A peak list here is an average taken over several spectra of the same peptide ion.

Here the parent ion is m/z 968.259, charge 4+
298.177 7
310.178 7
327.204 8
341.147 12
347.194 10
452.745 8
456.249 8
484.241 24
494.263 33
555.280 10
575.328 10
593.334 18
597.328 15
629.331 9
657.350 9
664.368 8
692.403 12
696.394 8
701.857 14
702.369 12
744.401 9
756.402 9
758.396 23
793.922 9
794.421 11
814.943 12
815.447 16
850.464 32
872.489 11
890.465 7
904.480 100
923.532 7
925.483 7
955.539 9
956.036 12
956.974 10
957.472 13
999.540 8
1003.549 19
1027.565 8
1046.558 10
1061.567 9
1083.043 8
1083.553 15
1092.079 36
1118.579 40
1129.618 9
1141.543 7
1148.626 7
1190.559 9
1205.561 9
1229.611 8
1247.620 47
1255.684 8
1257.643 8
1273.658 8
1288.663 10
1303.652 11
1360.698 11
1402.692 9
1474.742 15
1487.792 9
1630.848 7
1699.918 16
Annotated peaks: 347.194 y3 +AEK; 494.263 y4 +F; 593.334 y5 +V; 692.403 y6 +V; 904.480 y8 +PD; 452.745 y8^2; 1003.549 y9 +V; 1118.579 y10 +D; 1247.620 y11 +E; 1360.698 y12 +I; 1273.658 b12; 1402.692 b13 +E; 701.857 b13^2; 758.396 b14^2 +I; 814.943 b15^2 +I; 1699.918 b16 +A; 850.464 b16^2; 955.539 b18^2 +PL; 1027.565 b20^2 +SG; 1092.079 b21^2 +E; 1148.626 b22^2 +I; 1255.684 b24^2 +VN(+0.98); 575.328 y5-18; 1229.611 y11-18; 890.465 b17-17^2; 1083.553 b21-17^2; 1630.848 b31-17^2; 298.177 int(PLS); 484.241 int(PLSGE); 597.328 int(PLSGEI); 629.331 int(PDVVFA); 702.369 b13^2 M+1; 815.447 b15^2 M+1; 956.036 b18^2 M+1
Interpretation: LVSDDKKDTGTIEIIAPLSGEIVN(+0.98)IEDVPDVVFAEK
Match probability: 99%
Close rivals: n/a
PTMs: deamidation on N24
Monoisotopic mass: 3869.0085 Da
Explained intensity: 69%
Cleavages seen: 18 of 35
Source protein: PTS system glucose-specific EIIA component (crr, P69783)
Protein positions: 10-45
Residues the ladder does not order: L1-I12, P17-L18, S19-G20, V23-N24, P29-D30, A34-K36

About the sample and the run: The sample comes from Escherichia coli. Precursor fragmentation: HCD.